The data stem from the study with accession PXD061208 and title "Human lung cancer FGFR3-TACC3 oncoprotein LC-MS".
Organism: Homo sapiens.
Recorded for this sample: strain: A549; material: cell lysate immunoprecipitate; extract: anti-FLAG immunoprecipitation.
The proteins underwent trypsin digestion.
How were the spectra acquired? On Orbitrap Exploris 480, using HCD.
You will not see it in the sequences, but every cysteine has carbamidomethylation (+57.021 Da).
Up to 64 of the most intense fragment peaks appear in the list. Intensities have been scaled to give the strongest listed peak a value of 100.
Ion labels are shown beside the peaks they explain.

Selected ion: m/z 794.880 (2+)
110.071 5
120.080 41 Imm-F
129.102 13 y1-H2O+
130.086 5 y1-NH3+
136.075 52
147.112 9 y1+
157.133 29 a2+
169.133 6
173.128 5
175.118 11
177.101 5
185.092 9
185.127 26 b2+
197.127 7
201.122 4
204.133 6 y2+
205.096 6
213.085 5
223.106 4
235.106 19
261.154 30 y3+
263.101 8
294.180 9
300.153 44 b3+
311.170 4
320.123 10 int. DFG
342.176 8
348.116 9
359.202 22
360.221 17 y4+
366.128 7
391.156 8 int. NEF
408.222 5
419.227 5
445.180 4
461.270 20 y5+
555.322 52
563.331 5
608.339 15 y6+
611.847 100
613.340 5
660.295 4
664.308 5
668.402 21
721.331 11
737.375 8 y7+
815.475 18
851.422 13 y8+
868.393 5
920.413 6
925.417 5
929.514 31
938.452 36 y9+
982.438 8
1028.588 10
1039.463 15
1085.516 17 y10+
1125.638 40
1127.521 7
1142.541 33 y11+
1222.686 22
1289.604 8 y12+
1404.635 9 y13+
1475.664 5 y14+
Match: IADFGFSNEFTVGGK, 99%
Modified residues: none
Monoisotopic mass: 1587.7569 Da
Backbone bonds with an ion: 14 of 14
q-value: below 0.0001
Neutral mass: 1587.745 Da
Likely co-fragmented peptide: YSDPPVNFLPVPSR, 2+, precursor 794.41. Ions: y1+ 175.118, y3+ 359.202, b3+ 366.128, y5+ 555.322, y6+ 668.402, y7+ 815.475, b8+ 920.413, y8+ 929.514, y9+ 1028.588, y10+ 1125.638, y11+ 1222.686